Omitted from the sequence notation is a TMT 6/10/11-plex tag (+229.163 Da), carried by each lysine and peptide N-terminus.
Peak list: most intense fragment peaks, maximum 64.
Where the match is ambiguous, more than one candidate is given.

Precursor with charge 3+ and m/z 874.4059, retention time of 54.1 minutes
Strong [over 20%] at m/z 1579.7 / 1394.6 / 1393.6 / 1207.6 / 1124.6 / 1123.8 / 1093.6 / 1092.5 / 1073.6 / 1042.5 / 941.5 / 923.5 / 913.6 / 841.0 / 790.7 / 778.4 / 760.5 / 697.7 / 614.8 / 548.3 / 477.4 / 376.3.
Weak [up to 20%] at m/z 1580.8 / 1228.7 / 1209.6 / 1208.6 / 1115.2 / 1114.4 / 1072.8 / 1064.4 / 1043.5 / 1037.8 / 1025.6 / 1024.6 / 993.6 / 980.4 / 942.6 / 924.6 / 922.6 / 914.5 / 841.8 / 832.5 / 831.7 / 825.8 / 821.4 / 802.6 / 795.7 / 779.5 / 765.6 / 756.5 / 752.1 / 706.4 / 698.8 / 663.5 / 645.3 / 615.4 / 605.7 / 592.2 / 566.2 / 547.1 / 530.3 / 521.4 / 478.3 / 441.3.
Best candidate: QYANDN(deam)GVDGEWTYDDATK, 0.95
Calculated mass: 2620.1971 Da
Explained intensity: 72%
Cleavages seen: 15 of 18
Measured neutral mass: 2620.196 Da
Identified fragments:
  376.3 y1+
  477.4 y2+
  478.3 y2+ iso1
  521.4 b2+
  547.1 b8++
  548.3 y3+
  592.2 b3+
  663.5 y4+
  706.4 b4+
  756.5 y11-H2O++
  765.6 y11++
  778.4 y5+
  779.5 y5+ iso1
  821.4 b5+
  841.0 b13++
  913.6 b14-H2O++
  922.6 b14++
  923.5 y6-H2O+
  924.6 y6-H2O+ iso1
  941.5 y6+
  942.6 y6+ iso1
  993.6 b7+
  1024.6 y7-H2O+
  1025.6 y7-H2O+ iso1
  1037.8 b16++
  1042.5 y7+
  1043.5 y7+ iso1
  1072.8 b17++
  1092.5 b8+
  1093.6 b8+ iso1
  1114.4 b18-H2O++
  1123.8 b18++
  1207.6 b9+
  1208.6 b9+ iso1
  1228.7 y8+
  1393.6 b11+
  1394.6 b11+ iso1
  1579.7 b12+
  1580.8 b12+ iso1

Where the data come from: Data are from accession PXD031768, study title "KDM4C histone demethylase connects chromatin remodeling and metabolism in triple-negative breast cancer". Sample: Homo sapiens. Sample conditions: extract: KDM4C chromatin immunoprecipitation (RIME). Protein cleavage by trypsin. Peptides were fragmented with CID and the spectra were recorded on LTQ Orbitrap Velos. MS2 resolution: low (0.5 m/z tolerance).